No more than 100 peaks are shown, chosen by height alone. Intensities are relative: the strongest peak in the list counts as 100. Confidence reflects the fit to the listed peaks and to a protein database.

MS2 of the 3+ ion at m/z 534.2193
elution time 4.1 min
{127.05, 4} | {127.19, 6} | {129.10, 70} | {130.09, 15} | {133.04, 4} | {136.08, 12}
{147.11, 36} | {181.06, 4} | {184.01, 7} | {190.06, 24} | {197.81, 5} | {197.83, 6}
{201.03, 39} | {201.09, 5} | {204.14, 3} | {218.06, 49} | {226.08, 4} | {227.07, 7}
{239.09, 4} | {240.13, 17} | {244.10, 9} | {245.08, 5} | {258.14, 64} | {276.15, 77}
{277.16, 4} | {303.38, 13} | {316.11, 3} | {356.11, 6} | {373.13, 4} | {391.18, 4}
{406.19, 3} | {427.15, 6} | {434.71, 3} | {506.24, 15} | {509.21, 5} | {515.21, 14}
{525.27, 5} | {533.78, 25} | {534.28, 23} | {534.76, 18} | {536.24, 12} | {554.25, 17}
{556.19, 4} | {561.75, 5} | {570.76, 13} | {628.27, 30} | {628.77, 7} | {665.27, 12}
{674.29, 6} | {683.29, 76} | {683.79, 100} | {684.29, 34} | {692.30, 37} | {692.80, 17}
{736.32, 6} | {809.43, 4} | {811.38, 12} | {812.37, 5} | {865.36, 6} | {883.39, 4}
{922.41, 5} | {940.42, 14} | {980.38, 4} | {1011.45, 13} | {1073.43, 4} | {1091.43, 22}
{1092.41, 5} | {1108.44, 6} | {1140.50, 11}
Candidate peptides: {"GC[Carbamidomethyl]QDEAEKEYDEK": "99%"}
Molecular formula: C64H97N17O29S | Error: +0.1 ppm | Share of listed intensity explained: 75% | Bonds covered: 12 of 12 | Stretches of unproven order: none
Fragment assignments:
147.11: y_1
276.15: y_2
391.18: y_3
554.25: y_4
683.29: y_5
811.38: y_6
406.19: y_6^2
940.42: y_7
1011.45: y_8
506.24: y_8^2
1140.50: y_9
570.76: y_9^2
628.27: y_10^2
692.30: y_11^2
515.21: y_12^3
218.06: b_2
129.10: y_1-H2O
130.09: y_1-NH3
258.14: y_2-H2O
536.24: y_4-H2O
665.27: y_5-H2O
922.41: y_7-H2O
561.75: y_9-H2O^2
683.79: y_11-NH3^2
190.06: a_2
201.09: EA internal
227.07: DE-H2O internal
244.10: QD internal
245.08: DE internal
316.11: DEA internal
133.04: immonium C(cam)
136.08: immonium Y
277.16: y_2+i
628.77: y_10^2+i
684.29: y_11-NH3^2+i
692.80: y_11^2+i

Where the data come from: The sample was digested using trypsin. Fragmentation mode: HCD.